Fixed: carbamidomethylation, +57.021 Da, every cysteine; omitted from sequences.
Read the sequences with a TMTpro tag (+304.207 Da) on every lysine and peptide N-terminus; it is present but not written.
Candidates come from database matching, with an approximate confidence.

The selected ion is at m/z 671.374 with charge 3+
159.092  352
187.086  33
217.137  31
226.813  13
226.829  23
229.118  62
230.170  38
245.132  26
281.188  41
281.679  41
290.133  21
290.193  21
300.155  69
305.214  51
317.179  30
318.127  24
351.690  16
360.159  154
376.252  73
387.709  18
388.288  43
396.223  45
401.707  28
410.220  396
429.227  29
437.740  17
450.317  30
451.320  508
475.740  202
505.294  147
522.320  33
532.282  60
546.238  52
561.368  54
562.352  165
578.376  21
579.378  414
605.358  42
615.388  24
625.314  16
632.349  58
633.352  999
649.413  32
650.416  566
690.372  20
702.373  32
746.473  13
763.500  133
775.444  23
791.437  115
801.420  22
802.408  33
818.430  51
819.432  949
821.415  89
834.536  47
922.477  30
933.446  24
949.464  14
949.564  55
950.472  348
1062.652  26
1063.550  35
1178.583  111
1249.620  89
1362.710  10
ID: AEQWMLDALAQK, 0.65 / AEQWMIDALAQK, 0.35
Precursor neutral mass: 2011.100 Da
Annotation for the leading candidate: W immonium = 159.09, internal ML-CO = 217.14, internal LD = 229.12, internal ML = 245.13, y2-NH3++ = 281.68, internal WM-CO = 290.13, y2++ = 290.19, internal LDA = 300.16, whole tag = 305.21, internal WM = 318.13, internal MLD = 360.16, b1 = 376.25, y1 = 451.32, b2 = 505.29, internal WMLD = 546.24, y2-H2O = 561.37, y2-NH3 = 562.35, y2 = 579.38, a3 = 605.36, b3 = 633.35, y3 = 650.42, y4-NH3 = 746.47, y4 = 763.50, a4 = 791.44, b4-H2O = 801.42, b4-NH3 = 802.41, b4 = 819.43, y5 = 834.54, a5 = 922.48, b5-NH3 = 933.45, y6 = 949.56, b5 = 950.47, y7 = 1062.65, b6 = 1063.55, b7 = 1178.58, b8 = 1249.62, b9 = 1362.71

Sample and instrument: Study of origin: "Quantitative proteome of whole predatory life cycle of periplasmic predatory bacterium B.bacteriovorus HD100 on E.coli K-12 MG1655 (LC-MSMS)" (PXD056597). This one is from Bdellovibrio bacteriovorus HD100. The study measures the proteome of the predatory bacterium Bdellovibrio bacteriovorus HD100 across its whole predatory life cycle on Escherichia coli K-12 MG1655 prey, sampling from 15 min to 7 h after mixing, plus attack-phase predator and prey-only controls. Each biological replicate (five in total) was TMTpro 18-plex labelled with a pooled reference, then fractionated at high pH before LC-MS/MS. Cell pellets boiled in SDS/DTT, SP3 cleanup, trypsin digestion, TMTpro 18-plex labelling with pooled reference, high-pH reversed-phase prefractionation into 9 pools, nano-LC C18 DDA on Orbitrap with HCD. Sample details: strain: HD100 and K-12 MG1655; material: cell pellet; genotype: wild type; medium: Ca/HEPES buffer. Peptides were produced with trypsin as the protease. Instrument | Orbitrap Fusion Lumos.